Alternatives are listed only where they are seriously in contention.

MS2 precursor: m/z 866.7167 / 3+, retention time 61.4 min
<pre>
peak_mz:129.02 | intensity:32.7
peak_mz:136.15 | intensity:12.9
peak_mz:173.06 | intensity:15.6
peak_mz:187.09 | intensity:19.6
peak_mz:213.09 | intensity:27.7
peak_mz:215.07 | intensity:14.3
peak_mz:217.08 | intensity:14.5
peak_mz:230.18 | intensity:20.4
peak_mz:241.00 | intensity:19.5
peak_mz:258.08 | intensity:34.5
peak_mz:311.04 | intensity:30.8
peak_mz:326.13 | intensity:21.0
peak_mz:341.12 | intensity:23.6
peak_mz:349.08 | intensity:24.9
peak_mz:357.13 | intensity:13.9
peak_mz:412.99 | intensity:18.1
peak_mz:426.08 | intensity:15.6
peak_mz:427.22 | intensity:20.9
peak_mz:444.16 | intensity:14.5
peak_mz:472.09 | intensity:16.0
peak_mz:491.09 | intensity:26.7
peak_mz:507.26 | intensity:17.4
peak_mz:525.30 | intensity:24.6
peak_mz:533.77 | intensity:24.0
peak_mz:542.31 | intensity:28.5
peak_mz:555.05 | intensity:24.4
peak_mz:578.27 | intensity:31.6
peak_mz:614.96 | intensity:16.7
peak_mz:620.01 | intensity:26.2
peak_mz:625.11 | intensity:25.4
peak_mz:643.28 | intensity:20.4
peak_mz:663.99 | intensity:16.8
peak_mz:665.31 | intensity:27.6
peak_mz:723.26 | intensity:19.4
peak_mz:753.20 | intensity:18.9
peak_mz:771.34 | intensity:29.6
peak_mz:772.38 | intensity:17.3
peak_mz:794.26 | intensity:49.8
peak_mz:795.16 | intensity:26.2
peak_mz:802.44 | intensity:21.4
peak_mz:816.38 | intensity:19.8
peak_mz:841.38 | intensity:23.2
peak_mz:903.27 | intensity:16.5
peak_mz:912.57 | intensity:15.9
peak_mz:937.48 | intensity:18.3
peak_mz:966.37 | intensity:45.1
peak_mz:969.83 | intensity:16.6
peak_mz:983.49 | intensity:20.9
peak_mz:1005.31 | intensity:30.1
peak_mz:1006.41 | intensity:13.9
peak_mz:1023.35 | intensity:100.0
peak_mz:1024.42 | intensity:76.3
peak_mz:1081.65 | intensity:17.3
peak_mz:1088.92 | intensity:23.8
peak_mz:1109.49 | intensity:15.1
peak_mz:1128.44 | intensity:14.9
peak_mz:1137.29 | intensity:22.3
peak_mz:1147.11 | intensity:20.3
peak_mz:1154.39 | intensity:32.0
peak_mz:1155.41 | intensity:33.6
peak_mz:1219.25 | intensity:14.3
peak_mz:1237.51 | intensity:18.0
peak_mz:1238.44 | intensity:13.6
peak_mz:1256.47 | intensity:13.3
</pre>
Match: TDPDLTQSVEQETMGTAESSAASDK (confidence 0.99)
Modifications: none
Formula: C103H168N28O48S
Theoretical neutral mass: 2597.1287 Da
Mass error: -0.1 ppm
Matched intensity: 42%
Backbone bonds with an ion: 12 of 24
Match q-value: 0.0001
Protein: Biotin--protein ligase (hlcs.L, A0A1L8HCG6)
Assignments:
<pre>
peak_mz:129.02 | intensity:32.7 | ion:y(1)-H2O
peak_mz:136.15 | intensity:12.9 | ion:unassigned
peak_mz:173.06 | intensity:15.6 | ion:unassigned
peak_mz:187.09 | intensity:19.6 | ion:unassigned
peak_mz:213.09 | intensity:27.7 | ion:unassigned
peak_mz:215.07 | intensity:14.3 | ion:unassigned
peak_mz:217.08 | intensity:14.5 | ion:b(2)
peak_mz:230.18 | intensity:20.4 | ion:unassigned
peak_mz:241.00 | intensity:19.5 | ion:unassigned
peak_mz:258.08 | intensity:34.5 | ion:unassigned
peak_mz:311.04 | intensity:30.8 | ion:unassigned
peak_mz:326.13 | intensity:21.0 | ion:unassigned
peak_mz:341.12 | intensity:23.6 | ion:unassigned
peak_mz:349.08 | intensity:24.9 | ion:y(3)
peak_mz:357.13 | intensity:13.9 | ion:unassigned
peak_mz:412.99 | intensity:18.1 | ion:unassigned
peak_mz:426.08 | intensity:15.6 | ion:unassigned
peak_mz:427.22 | intensity:20.9 | ion:unassigned
peak_mz:444.16 | intensity:14.5 | ion:unassigned
peak_mz:472.09 | intensity:16.0 | ion:unassigned
peak_mz:491.09 | intensity:26.7 | ion:y(5)
peak_mz:507.26 | intensity:17.4 | ion:unassigned
peak_mz:525.30 | intensity:24.6 | ion:unassigned
peak_mz:533.77 | intensity:24.0 | ion:unassigned
peak_mz:542.31 | intensity:28.5 | ion:b(5)
peak_mz:555.05 | intensity:24.4 | ion:unassigned
peak_mz:578.27 | intensity:31.6 | ion:y(6)
peak_mz:614.96 | intensity:16.7 | ion:unassigned
peak_mz:620.01 | intensity:26.2 | ion:unassigned
peak_mz:625.11 | intensity:25.4 | ion:unassigned
peak_mz:643.28 | intensity:20.4 | ion:b(6)
peak_mz:663.99 | intensity:16.8 | ion:unassigned
peak_mz:665.31 | intensity:27.6 | ion:y(7)
peak_mz:723.26 | intensity:19.4 | ion:b(13)^2+
peak_mz:753.20 | intensity:18.9 | ion:b(7)-H2O
peak_mz:771.34 | intensity:29.6 | ion:b(7)
peak_mz:772.38 | intensity:17.3 | ion:b(7) 13C
peak_mz:794.26 | intensity:49.8 | ion:y(8)
peak_mz:795.16 | intensity:26.2 | ion:y(8) 13C
peak_mz:802.44 | intensity:21.4 | ion:unassigned
peak_mz:816.38 | intensity:19.8 | ion:unassigned
peak_mz:841.38 | intensity:23.2 | ion:unassigned
peak_mz:903.27 | intensity:16.5 | ion:unassigned
peak_mz:912.57 | intensity:15.9 | ion:unassigned
peak_mz:937.48 | intensity:18.3 | ion:unassigned
peak_mz:966.37 | intensity:45.1 | ion:y(10)
peak_mz:969.83 | intensity:16.6 | ion:unassigned
peak_mz:983.49 | intensity:20.9 | ion:unassigned
peak_mz:1005.31 | intensity:30.1 | ion:unassigned
peak_mz:1006.41 | intensity:13.9 | ion:unassigned
peak_mz:1023.35 | intensity:100.0 | ion:y(11)
peak_mz:1024.42 | intensity:76.3 | ion:y(11) 13C
peak_mz:1081.65 | intensity:17.3 | ion:unassigned
peak_mz:1088.92 | intensity:23.8 | ion:unassigned
peak_mz:1109.49 | intensity:15.1 | ion:unassigned
peak_mz:1128.44 | intensity:14.9 | ion:unassigned
peak_mz:1137.29 | intensity:22.3 | ion:unassigned
peak_mz:1147.11 | intensity:20.3 | ion:unassigned
peak_mz:1154.39 | intensity:32.0 | ion:y(12)
peak_mz:1155.41 | intensity:33.6 | ion:unassigned
peak_mz:1219.25 | intensity:14.3 | ion:unassigned
peak_mz:1237.51 | intensity:18.0 | ion:y(13)-H2O
peak_mz:1238.44 | intensity:13.6 | ion:y(13)-H2O 13C
peak_mz:1256.47 | intensity:13.3 | ion:unassigned
</pre>

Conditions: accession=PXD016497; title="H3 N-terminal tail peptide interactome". Organism of origin: Xenopus laevis. Sample details: material: egg extract; extract: biotinylated H3.3 N-terminal tail peptide pull-down, streptavidin beads. Proteins were cut into peptides with trypsin. Spectra were recorded on Orbitrap Fusion using HCD fragmentation. The fragment scans are low resolution (about ±0.5 m/z).